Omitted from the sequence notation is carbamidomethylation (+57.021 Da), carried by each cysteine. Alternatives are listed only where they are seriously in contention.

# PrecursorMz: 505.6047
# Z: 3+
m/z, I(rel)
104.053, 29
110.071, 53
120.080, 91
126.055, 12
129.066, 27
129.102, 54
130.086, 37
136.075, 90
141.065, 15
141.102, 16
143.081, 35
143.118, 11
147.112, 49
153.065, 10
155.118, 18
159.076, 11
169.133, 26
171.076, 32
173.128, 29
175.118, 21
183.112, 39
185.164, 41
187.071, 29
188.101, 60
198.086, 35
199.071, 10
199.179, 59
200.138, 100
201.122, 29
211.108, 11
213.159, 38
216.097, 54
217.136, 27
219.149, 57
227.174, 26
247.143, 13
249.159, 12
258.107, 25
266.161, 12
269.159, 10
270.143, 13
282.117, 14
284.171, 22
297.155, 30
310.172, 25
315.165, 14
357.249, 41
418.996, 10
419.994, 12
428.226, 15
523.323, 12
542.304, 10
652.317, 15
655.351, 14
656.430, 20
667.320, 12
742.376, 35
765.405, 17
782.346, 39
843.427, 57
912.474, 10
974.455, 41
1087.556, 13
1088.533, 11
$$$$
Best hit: NTVIIMTSNLGSHK
Certainty: 99%
Modified residues: none; Precursor mass error: +0.0 ppm; Intensity explained: 36%; Bonds covered: 10 of 13; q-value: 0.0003; Residues the ladder does not order: N1-T2, N9-L10, G11-S12
Peak labels:
104.053 M immonium
110.071 H immonium
129.102 y1-H2O
130.086 y1-NH3
147.112 y1
188.101 a2
198.086 b2-H2O
199.071 b2-NH3
216.097 b2
266.161 y2-H2O
282.117 int(GSH)
284.171 y2
297.155 b3-H2O
315.165 b3
428.226 y4
523.323 b5-H2O
655.351 y6
742.376 y7
843.427 y8
974.455 y9
1087.556 y10

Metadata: Proteins were cut into peptides with trypsin. Spectra from Q Exactive. These are deconvoluted peaks, so an ion of higher charge, the precursor included, can appear at its 1+ m/z.